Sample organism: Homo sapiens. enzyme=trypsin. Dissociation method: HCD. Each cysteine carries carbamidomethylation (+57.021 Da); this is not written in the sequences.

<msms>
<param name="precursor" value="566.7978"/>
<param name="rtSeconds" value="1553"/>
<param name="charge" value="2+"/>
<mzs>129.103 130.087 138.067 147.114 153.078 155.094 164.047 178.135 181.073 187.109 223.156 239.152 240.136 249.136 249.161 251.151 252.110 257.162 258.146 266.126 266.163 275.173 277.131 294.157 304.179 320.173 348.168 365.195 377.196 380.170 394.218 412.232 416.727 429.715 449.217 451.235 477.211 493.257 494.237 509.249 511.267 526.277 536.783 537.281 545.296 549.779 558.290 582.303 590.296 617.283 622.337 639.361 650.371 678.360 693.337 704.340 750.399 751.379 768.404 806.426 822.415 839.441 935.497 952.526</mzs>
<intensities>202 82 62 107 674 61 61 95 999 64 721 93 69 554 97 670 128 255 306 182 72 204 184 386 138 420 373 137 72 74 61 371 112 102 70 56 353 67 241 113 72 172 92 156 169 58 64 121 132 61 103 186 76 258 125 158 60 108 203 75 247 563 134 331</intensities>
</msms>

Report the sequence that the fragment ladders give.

The precursor at m/z 566.7978 with charge 2+ has a neutral mass of 1131.581 Da.

The y ions, taken from the C-terminus, build up from water plus a proton (19.018):
y1 147.114: +128.096 = K
y2 275.173: +128.059 = Q
y3 412.232: +137.059 = H
y4 526.277: +114.045 = N
y5 639.361: +113.084 = L/I
y6 768.404: +129.043 = E
y7 839.441: +71.037 = A
y8 952.526: +113.085 = L/I
Beyond the last y ion, up to the whole peptide (MH+): 180.06 = H with the terminal +43.01

We read the b series from the N-terminus, starting from a proton (1.007):
b1 181.073: +180.066 = H with the terminal +43.01
b2 294.157: +113.084 = L/I
b3 365.195: +71.038 = A
b4 494.237: +129.042 = E

The match is [Carbamyl]-HLAELNHQK (calculated mass 1131.579 Da). The steps do not tell L from I, so the letters chosen there are not shown by the ladders.

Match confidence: confident
Fragment assignments: y1-H2O = 129.103; y1-NH3 = 130.087; y1 = 147.114; a1 = 153.078; b1 = 181.073; internal NH = 252.110; y2-H2O = 257.162; y2-NH3 = 258.146; internal HQ = 266.126; a2 = 266.163; y2 = 275.173; b2 = 294.157; b3 = 365.195; internal NHQ = 380.170; y3 = 412.232; b7++ = 429.715; internal LNHQ = 493.257; b4 = 494.237; y4-NH3 = 509.249; y4 = 526.277; precursor-NH3++ = 558.290; y5-NH3 = 622.337; y5 = 639.361; b6-NH3 = 704.340; y6-H2O = 750.399; y6-NH3 = 751.379; y6 = 768.404; y7-NH3 = 822.415; y7 = 839.441; y8-NH3 = 935.497; y8 = 952.526